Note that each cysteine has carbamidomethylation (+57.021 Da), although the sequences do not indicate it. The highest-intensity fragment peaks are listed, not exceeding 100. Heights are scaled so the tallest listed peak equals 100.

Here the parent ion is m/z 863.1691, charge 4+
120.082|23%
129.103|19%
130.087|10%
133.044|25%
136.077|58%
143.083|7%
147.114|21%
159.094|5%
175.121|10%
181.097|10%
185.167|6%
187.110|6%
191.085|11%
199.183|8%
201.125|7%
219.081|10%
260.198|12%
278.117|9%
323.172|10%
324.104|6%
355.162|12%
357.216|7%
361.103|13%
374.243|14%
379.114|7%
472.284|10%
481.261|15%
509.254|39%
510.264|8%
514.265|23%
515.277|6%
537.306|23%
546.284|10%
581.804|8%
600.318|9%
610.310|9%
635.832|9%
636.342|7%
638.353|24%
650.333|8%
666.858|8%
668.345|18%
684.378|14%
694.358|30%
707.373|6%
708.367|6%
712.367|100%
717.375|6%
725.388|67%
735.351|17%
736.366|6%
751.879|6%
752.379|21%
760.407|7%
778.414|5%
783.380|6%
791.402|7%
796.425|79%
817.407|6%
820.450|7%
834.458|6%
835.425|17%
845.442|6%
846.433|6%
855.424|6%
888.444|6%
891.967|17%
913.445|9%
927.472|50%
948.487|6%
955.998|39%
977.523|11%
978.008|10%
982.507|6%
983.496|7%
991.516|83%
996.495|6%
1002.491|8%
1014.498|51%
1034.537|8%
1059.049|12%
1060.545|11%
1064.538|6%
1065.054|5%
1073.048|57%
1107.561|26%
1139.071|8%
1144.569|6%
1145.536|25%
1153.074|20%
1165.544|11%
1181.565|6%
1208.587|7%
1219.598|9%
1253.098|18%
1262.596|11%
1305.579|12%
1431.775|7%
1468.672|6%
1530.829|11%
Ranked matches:
1) DRELPTPPQGAGLVVHDAGAYCMSMASTYNLK (confidence 99%)
Modifications: only the fixed ones
Formula: C148H233N41O48S3
Monoisotopic mass: 3448.6214 Da
Precursor error: +7.5 ppm
Bond coverage: 24 of 31
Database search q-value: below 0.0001
Measured neutral mass: 3448.647 Da
Residues whose order the peaks leave open: D1-L4, P5-T6, P7-Q9, A18-G19
Matched peaks: 147.11 [y1], 260.20 [y2], 374.24 [y3], 537.31 [y4], 638.35 [y5], 725.39 [y6], 796.43 [y7], 927.47 [y8], 1014.50 [y9], 1145.54 [y10], 1305.58 [y11], 1208.59 [y23^2], 913.45 [y26^3], 1468.67 [y28^2], 514.27 [b4], 712.37 [b6], 1034.54 [b9], 546.28 [b10^2], 581.80 [b11^2], 1219.60 [b12], 610.31 [b12^2], 666.86 [b13^2], 1431.78 [b14], 1530.83 [b15], 834.46 [b16^2], 891.97 [b17^2], 956.00 [b19^2], 991.52 [b20^2], 1073.05 [b21^2], 1153.07 [b22^2], 129.10 [y1-H2O], 130.09 [y1-NH3], 357.22 [y3-NH3], 707.37 [y6-H2O], 708.37 [y6-NH3], 778.41 [y7-H2O], 996.50 [y9-H2O], 694.36 [b6-H2O], 791.40 [b7-H2O], 509.25 [b9-NH3^2], 1144.57 [b11-H2O], 982.51 [b20-H2O^2], 1064.54 [b21-NH3^2], 1253.10 [b24-H2O^2], 191.09 [int(MS-CO)], 219.08 [int(MS)], 278.12 [int(YN)], 323.17 [int(PPQ)], 324.10 [int(YC)], 361.10 [int(CMS-H2O)], 379.11 [int(CMS)], 133.04 [immonium C(cam)], 136.08 [immonium Y]

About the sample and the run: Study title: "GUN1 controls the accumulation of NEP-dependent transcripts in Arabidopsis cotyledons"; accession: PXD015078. Material from Arabidopsis thaliana was analysed. The sample: strain: Col-0; genotype: wild type; material: seedlings (cotyledons); treatment: lincomycin; time: 6 days after sowing; extract: soluble protein fraction. Digestion protease: trypsin. The mass spectrometer was Q Exactive.